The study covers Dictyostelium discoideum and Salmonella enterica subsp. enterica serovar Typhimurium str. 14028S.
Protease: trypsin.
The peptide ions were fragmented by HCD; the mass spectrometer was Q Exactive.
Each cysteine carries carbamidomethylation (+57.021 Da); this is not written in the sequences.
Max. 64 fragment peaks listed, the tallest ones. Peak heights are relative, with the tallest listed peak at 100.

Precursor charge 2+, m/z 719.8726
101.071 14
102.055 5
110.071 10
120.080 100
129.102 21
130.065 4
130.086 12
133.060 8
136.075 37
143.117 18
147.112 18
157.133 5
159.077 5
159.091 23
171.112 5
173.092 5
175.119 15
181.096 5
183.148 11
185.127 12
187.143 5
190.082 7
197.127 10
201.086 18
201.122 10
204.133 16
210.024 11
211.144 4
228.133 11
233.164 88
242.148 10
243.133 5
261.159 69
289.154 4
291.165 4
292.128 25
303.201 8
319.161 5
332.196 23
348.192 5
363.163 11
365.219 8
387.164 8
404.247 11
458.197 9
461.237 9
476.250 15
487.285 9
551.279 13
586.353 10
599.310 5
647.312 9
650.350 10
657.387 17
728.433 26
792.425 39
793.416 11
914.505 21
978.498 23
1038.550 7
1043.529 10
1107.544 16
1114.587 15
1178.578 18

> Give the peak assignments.
102.055 (imm(E)) | 120.080 (imm(F)) | 129.102 (y1-H2O) | 130.086 (y1-NH3) | 143.117 (int. AV-CO) | 147.112 (y1) | 157.133 (int. LA-CO) | 159.077 (int. TG) | 159.091 (imm(W)) | 171.112 (int. AV) | 173.092 (int. AE-CO) | 185.127 (int. LA) | 201.086 (int. AE) | 233.164 (a2) | 242.148 (int. AAV) | 261.159 (b2) | 303.201 (y3) | 332.196 (b3) | 387.164 (int. AEW) | 404.247 (y4) | 458.197 (int. AEWA) | 461.237 (b4) | 487.285 (y5-CH4SO) | 551.279 (y5) | 586.353 (y6-CH4SO) | 647.312 (b5) | 650.350 (y6) | 657.387 (y7-CH4SO) | 792.425 (y8) | 914.505 (y9-CH4SO) | 978.498 (y9) | 1107.544 (y10) | 1114.587 (y11-CH4SO) | 1178.578 (y11)

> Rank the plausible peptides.
#1 FLAEWAAVM(ox)TGVK | 0.99

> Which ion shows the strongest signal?
The peak at m/z 120.080 comes from imm(F), that is, the immonium ion of phenylalanine.

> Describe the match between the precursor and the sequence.
m/z (calc) = 719.8736; error = -1.4 ppm.

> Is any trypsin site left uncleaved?
None were missed.